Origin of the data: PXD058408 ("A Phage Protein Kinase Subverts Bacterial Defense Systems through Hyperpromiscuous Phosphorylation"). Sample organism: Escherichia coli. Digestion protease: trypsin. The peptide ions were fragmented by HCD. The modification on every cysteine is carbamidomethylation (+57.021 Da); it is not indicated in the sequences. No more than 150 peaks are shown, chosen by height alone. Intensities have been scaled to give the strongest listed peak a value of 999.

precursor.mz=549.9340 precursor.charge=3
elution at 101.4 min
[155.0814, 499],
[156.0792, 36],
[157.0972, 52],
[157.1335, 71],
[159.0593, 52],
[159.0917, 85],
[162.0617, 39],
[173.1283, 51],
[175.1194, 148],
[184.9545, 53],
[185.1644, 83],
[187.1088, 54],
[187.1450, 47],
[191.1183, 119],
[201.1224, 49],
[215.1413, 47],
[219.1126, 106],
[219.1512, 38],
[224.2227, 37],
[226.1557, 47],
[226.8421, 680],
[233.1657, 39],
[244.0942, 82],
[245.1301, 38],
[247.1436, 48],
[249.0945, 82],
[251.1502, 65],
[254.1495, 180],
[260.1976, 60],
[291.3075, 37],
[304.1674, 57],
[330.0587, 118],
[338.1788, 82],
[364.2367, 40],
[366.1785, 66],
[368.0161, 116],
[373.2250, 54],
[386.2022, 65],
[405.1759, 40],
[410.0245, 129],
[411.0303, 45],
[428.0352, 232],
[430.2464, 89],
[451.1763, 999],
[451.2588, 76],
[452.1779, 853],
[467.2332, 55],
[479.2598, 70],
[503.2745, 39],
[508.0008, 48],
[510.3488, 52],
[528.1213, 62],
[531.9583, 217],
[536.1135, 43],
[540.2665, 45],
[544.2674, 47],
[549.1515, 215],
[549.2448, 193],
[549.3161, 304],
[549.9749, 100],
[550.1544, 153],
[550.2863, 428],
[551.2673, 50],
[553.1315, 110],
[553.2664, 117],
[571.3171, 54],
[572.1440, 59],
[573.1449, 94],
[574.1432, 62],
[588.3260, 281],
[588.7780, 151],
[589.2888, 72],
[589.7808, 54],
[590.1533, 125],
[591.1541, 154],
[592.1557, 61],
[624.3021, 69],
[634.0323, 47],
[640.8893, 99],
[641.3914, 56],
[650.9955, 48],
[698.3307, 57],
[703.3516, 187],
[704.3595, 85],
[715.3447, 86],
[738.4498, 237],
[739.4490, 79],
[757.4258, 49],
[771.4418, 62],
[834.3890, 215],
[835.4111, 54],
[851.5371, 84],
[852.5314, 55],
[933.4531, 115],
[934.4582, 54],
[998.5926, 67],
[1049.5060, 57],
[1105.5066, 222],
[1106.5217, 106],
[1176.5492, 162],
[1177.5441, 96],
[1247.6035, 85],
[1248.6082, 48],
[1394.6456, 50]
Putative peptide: PGVFAAGDVMDHIYR (0.99)
Molecular formula: C74H110N20O21S
Theoretical neutral mass: 1646.7875 Da
Precursor mass error: -4.4 ppm
Backbone bonds with an ion: 12 of 14
Protein: Thioredoxin reductase (trxB, P0A9P5)
Protein positions: 280-294
Organism: Escherichia coli
Precursor neutral mass: 1646.780 Da
Termini: one end was not made by the enzyme
Residues whose order the peaks leave open: P1-G2, G7-D8
Fragment matches: {"155.0814": "b2", "175.1194": "y1", "226.1557": "a3", "244.0942": "AGD internal", "254.1495": "b3", "304.1674": "GVF internal", "338.1788": "y2", "366.1785": "DHI internal", "451.2588": "y3", "467.2332": "y7^2", "544.2674": "p-NH3^3", "553.2664": "y9^2", "588.3260": "y4", "588.7780": "y10^2", "624.3021": "y11^2", "703.3516": "y5", "704.3595": "y5 isotope", "715.3447": "b8", "834.3890": "y6", "933.4531": "y7", "934.4582": "y7 isotope", "1105.5066": "y9", "1176.5492": "y10", "1177.5441": "y10 isotope", "1247.6035": "y11", "1248.6082": "y11 isotope", "1394.6456": "y12"}